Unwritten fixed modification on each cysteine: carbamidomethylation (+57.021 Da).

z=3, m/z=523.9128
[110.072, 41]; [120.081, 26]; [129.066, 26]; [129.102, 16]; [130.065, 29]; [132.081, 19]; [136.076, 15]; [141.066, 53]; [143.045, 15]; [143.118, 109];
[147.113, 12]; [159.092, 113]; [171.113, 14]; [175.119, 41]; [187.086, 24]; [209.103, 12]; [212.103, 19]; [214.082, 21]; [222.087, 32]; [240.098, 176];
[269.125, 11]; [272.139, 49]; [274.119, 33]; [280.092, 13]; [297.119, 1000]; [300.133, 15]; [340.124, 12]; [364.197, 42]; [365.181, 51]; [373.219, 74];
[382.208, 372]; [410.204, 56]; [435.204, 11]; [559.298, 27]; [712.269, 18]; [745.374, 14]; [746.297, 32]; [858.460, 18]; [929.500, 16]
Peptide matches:
- DWSDHALWWPTR	90%
Mass error: +0.3 ppm; Share of listed intensity explained: 15%; Bond coverage: 6 of 11; Protein: Unc-112-related protein-like (LOC113498775, A0A7E5W284); Residues: 39-50; Measured neutral mass: 1568.717 Da
Peak identities: 110.072 immonium H, 159.092 immonium W, 175.119 y1, 274.119 a2, 373.219 y3, 559.298 y4, 712.269 b6, 745.374 y5, 858.460 y6, 929.500 y7

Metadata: Species listed for the study: Spodoptera frugiperda and Trichoplusia ni. Conditions of this sample: strain: Sf21; material: cells; extract: tryptic peptides, high pH reversed-phase prefractionated; method: MaxQuant Andromeda peak list, HCD FTMS. Proteins were proteolysed with trypsin. Multiply charged fragments may be listed at their singly charged m/z, since the data were charge-deconvoluted.